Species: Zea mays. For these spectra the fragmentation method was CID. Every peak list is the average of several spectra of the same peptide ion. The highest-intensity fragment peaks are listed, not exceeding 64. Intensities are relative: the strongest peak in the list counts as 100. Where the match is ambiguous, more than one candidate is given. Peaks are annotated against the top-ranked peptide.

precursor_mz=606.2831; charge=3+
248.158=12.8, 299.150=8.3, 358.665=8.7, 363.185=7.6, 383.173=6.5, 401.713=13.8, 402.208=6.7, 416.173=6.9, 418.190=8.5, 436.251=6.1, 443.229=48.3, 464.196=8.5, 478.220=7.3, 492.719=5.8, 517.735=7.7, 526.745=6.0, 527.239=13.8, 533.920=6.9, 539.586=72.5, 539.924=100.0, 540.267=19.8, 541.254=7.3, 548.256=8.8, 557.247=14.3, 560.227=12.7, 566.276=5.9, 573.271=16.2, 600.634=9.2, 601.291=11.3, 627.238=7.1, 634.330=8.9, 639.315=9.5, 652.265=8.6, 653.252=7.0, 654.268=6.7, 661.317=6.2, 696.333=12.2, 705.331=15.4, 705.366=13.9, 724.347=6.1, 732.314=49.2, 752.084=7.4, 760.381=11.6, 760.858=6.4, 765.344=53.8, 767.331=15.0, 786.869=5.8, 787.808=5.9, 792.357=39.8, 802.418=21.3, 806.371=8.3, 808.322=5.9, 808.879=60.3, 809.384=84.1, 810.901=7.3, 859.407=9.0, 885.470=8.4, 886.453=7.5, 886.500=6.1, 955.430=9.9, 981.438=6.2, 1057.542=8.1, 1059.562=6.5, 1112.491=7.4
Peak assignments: {"363.185": "y3", "705.331": "y6", "792.357": "y7", "955.430": "y8", "478.220": "y8^2", "526.745": "y9^2", "652.265": "b6", "765.344": "b7", "383.173": "b7^2", "1112.491": "b10", "517.735": "y9-18^2"}
ID: DGNHVELPYSVENSEK
Assignment confidence: 0.90
Formula: C77H117N21O30
Calculated monoisotopic mass: 1815.8275 Da